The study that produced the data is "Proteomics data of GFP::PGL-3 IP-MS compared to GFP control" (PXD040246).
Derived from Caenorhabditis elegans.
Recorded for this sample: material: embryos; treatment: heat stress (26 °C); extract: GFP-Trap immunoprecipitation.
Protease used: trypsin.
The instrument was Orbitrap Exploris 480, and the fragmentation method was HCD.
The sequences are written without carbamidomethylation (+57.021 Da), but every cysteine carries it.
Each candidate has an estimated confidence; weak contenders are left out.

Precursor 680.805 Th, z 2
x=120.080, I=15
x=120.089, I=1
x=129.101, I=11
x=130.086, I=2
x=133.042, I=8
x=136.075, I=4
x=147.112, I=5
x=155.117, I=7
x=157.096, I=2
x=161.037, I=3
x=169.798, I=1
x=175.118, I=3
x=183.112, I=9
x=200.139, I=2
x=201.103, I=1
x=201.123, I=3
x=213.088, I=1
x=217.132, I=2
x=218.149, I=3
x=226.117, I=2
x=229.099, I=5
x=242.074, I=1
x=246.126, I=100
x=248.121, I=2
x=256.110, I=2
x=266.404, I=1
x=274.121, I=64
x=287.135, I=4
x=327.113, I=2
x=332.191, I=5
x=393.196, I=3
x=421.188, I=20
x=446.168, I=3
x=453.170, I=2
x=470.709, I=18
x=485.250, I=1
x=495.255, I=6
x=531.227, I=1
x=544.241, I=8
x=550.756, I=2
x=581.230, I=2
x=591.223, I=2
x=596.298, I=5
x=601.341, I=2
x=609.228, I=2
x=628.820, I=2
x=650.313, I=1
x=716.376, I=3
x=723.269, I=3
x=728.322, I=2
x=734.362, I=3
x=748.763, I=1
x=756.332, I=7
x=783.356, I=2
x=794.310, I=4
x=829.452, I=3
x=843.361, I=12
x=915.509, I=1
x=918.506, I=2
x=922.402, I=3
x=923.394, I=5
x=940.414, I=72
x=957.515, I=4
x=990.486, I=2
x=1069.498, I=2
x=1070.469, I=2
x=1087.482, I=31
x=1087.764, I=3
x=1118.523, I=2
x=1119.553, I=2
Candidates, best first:
* CLFPSCTYNAK	99%
Modified residues: only the fixed ones; Matched intensity: 80%; Taxon: Caenorhabditis elegans; Order taken from the database: C1-L2
Peak annotations:
immonium F: 120.08
y1-H2O: 129.10
y1-NH3: 130.09
a1: 133.04
immonium Y: 136.08
y1: 147.11
y2-H2O: 200.14
y2-NH3: 201.12
y2: 218.15
a2: 246.13
b2-H2O: 256.11
b2: 274.12
y3: 332.19
a3: 393.20
b3: 421.19
internal PSCT: 446.17
y8++: 470.71
y4: 495.26
y9++: 544.24
y5: 596.30
internal PSCTY: 609.23
internal PSCTYN: 723.27
y6: 756.33
y7: 843.36
y8-H2O: 922.40
y8-NH3: 923.39
y8: 940.41
y9: 1087.48